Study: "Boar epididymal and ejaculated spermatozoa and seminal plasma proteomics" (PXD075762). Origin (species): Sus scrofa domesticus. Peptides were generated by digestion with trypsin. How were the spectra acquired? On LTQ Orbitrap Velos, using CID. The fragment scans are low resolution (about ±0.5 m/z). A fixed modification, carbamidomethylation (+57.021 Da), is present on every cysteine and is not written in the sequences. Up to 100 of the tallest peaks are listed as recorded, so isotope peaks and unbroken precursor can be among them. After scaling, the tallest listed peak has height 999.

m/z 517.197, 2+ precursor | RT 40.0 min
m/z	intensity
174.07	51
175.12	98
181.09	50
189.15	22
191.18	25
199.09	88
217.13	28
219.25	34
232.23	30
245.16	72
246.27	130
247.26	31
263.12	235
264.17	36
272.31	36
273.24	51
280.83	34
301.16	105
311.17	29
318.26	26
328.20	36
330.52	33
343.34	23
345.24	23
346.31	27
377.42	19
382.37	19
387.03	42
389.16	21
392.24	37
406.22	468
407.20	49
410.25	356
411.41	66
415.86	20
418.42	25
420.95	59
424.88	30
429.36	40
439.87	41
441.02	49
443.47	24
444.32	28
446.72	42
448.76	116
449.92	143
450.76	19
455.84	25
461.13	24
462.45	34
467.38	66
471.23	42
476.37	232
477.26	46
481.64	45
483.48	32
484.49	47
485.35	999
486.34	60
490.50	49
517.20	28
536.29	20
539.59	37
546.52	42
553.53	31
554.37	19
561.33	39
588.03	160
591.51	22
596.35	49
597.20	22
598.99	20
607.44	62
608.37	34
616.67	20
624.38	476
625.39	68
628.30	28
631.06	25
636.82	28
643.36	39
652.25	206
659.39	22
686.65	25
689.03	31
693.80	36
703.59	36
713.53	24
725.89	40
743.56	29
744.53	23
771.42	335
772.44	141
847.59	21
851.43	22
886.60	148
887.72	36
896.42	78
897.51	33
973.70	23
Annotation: 175.12: y1; 246.27: y2; 406.22: y3; 624.38: y4; 771.42: y5; 886.60: y6; 263.12: b2; 410.25: b3; 628.30: b4; 245.16: b2-H2O; 392.24: b3-H2O; 407.20: y3 isotope; 411.41: b3 isotope; 625.39: y4 isotope; 772.44: y5 isotope; 887.72: y6 isotope
Proposed peptide: M[+15.9949]DFW[+31.9898]CAR
Confidence: 90%
Could also be: nothing close
Chemical formula: C43H60N12O14S2
Calculated mass: 1032.3793 Da
Share of listed intensity explained: 37%
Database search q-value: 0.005
Neutral mass: 1032.379 Da
Stretches of unproven order: none